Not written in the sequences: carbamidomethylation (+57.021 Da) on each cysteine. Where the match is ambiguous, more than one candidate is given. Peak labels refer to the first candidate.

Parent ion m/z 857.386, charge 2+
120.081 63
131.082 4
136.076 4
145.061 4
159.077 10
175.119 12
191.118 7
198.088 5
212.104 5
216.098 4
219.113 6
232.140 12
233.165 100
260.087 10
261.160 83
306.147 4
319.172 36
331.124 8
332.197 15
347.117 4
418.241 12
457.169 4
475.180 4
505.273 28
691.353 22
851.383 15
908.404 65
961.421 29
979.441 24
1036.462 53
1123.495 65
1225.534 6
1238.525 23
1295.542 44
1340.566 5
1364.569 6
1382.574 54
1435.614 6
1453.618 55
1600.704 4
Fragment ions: 175.119 y1 | 232.140 y2 | 319.172 y3 | 418.241 y4 | 505.273 y5 | 691.353 y6 | 851.383 y7 | 908.404 y8 | 979.441 y9 | 1036.462 y10 | 1123.495 y11 | 1238.525 y12 | 1295.542 y13 | 1382.574 y14 | 1453.618 y15 | 261.160 b2 | 332.197 b3 | 1364.569 y14-H2O | 233.165 a2 | 131.082 int(AS-CO) | 145.061 int(SG) | 159.077 int(AS) | 191.118 int(FA-CO) | 198.088 int(ASG-H2O) | 216.098 int(ASG) | 219.113 int(FA) | 260.087 int(SGD) | 306.147 int(FAS) | 331.124 int(ASGD) | 347.117 int(CW) | 120.081 F immonium
Proposed peptides:
1. LFASGDSGAGCWSVSGR | 99%
Molecular formula: C72H108N22O25S | Share of listed intensity explained: 93% | Species: Homo sapiens | Observed mass: 1712.757 Da | Termini: one end was not made by the enzyme | Residues whose order the peaks leave open: L1-F2

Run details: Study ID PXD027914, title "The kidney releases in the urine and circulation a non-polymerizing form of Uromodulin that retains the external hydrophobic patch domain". Species: Homo sapiens. The sample: material: urine; method: Orbitrap Exploris 480, FAIMS 3 compensation voltages, 180 min gradient. The proteins had been digested by trypsin. Fragment ions were generated by HCD.